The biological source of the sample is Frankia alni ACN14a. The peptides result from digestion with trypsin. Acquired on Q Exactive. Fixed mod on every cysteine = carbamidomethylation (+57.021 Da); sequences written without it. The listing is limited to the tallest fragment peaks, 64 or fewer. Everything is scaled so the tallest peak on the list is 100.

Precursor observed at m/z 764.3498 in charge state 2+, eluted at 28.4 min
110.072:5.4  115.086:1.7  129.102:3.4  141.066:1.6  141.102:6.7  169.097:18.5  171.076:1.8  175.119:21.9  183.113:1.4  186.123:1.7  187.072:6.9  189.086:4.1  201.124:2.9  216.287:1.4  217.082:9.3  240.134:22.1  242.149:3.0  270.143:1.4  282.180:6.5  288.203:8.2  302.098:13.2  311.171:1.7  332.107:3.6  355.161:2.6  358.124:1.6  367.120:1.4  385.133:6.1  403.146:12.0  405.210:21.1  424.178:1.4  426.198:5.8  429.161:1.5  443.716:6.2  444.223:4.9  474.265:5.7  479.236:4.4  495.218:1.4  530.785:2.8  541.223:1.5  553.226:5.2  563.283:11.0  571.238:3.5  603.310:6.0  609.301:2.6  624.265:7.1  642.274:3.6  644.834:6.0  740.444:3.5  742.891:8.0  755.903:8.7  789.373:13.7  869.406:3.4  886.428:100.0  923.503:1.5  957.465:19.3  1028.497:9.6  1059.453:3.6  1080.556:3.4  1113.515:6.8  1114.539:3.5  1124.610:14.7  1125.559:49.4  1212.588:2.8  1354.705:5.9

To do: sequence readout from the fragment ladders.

The uncharged mass of the precursor at m/z 764.3498 (2+) is 1526.685 Da.

We read the y series from the C-terminus, starting from water plus a proton (19.018):
y1 175.119: +156.101 = R
y2 288.203: +113.084 = L/I
y(n) 474.265: +186.062 = tentatively W, or A + D, or E + G, order unknown
y(n) 603.310: +129.045 = E
y(n) 789.373: +186.063 = tentatively W, or A + D, or E + G, order unknown
y(n) 886.428: +97.055 = P
y(n) 957.465: +71.037 = A
y(n) 1028.497: +71.032 = A
y(n) 1125.559: +97.062 = P
MH+ exceeds the last y ion by 402.13, corresponding to an unresolved gap

Reading from the N-terminal end, the b series starts at a proton (1.007):
b(n) 187.072: +186.065 = tentatively W, or A + D, or E + G, order unknown
b(n) 302.098: +115.026 = D
b(n) 403.146: +101.048 = T
b(n) 571.238: +168.092 = tentatively A + P, order unknown
b(n) 642.274: +71.036 = A

So far the sequence reads {186.065}DTPAAP{186.063}E{186.062}LR, with masses in place of the unread parts. L is written for L/I.

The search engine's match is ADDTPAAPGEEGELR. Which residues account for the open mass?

- AD: calculated 186.064, observed 186.065
- GE: calculated 186.064, observed 186.063
- GE: calculated 186.064, observed 186.062
The peptide's calculated mass is 1526.685 Da.

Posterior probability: 99%
Peak labels: {"141.10": "int. PA-CO", "169.10": "int. PA", "175.12": "y1", "187.07": "b2", "189.09": "int. DT-CO", "217.08": "int. DT", "240.13": "int. PAA", "270.14": "int. TPA", "288.20": "y2", "302.10": "b3", "332.11": "int. DDT", "355.16": "int. APGE", "385.13": "b4-H2O", "403.15": "b4", "429.16": "int. DDTP", "443.72": "y8 2+", "474.27": "y4", "479.24": "y9 2+", "553.23": "b6-H2O", "563.28": "y11 2+", "571.24": "b6", "603.31": "y5", "624.27": "b7-H2O", "642.27": "b7", "789.37": "y7", "869.41": "y8-NH3", "886.43": "y8", "957.47": "y9", "1028.50": "y10", "1125.56": "y11"}